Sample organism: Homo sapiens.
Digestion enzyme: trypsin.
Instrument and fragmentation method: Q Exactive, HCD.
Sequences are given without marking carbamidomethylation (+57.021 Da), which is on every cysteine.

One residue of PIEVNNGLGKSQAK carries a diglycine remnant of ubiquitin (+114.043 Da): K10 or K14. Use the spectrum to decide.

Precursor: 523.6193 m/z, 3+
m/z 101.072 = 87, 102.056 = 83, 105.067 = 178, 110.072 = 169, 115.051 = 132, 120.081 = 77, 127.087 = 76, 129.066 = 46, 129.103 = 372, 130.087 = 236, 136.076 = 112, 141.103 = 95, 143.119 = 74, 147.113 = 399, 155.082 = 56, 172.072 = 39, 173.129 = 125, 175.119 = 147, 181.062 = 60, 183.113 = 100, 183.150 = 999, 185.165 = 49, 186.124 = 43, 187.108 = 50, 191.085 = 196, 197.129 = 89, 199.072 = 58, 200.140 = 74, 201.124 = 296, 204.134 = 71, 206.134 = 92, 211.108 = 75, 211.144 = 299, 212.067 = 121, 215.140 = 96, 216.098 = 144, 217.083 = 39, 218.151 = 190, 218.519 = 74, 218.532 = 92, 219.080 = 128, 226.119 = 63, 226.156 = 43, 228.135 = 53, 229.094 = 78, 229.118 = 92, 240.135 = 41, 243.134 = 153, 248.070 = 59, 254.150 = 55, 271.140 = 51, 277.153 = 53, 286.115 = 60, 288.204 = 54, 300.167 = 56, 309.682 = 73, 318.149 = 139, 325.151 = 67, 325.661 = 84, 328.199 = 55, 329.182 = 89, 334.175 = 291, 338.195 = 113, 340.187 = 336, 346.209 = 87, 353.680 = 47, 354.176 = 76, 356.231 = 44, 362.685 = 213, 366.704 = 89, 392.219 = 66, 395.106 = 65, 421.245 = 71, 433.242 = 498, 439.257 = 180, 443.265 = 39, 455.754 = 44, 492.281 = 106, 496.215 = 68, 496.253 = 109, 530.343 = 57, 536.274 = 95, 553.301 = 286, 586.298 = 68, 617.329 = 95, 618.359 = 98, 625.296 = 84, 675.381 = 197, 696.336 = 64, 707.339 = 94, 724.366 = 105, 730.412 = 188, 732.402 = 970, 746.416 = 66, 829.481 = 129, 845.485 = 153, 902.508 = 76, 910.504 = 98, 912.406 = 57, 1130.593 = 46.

The peptide is PIEVNNGLGK[GG]SQAK, with the modification on K10. K10 accounts for y1 at 147.113, y2 at 218.151 and y4 at 433.242, which K14 cannot do.

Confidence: 0.99
Marked peaks: Imm-Q = 101.072 | Imm-E = 102.056 | y1-H2O = 129.103 | y1-NH3 = 130.087 | y1 = 147.113 | int NG = 172.072 | a2 = 183.150 | y2-H2O = 200.140 | y2-NH3 = 201.124 | int EV-H2O = 211.108 | b2 = 211.144 | int IE-CO = 215.140 | int SQ = 216.098 | y2 = 218.151 | int GLG = 228.135 | int NN = 229.094 | int EV = 229.118 | int IE = 243.134 | int NNG = 286.115 | int GK[GG] = 300.167 | y3-H2O = 328.199 | y3-NH3 = 329.182 | y5^2 = 338.195 | b3 = 340.187 | y3 = 346.209 | y6^2 = 366.704 | b4-H2O = 421.245 | y4 = 433.242 | b4 = 439.257 | b5-NH3 = 536.274 | b5 = 553.301 | y5 = 675.381 | b7-NH3 = 707.339 | b7 = 724.366 | y6 = 732.402 | y7 = 845.485 | y8 = 902.508 | y10 = 1130.593